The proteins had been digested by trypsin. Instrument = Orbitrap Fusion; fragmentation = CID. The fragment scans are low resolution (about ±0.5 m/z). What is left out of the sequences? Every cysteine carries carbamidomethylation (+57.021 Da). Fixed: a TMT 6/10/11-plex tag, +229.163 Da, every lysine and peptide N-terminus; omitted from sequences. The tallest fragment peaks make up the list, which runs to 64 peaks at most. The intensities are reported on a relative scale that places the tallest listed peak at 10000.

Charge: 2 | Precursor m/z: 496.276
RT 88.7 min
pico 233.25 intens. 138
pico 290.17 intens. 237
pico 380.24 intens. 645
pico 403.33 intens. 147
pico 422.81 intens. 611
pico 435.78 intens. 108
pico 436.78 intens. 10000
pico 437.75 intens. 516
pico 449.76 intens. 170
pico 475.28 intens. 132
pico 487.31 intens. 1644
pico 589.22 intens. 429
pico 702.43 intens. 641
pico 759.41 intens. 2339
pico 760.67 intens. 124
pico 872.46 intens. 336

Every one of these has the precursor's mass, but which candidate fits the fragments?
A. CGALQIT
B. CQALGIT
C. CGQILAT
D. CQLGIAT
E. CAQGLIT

Option B: CQALGIT.

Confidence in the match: 99%
Annotated peaks: 233.25: y2; 290.17: y3; 589.22: b3; 702.43: b4; 759.41: b5; 872.46: b6; 487.31: precursor-H2O++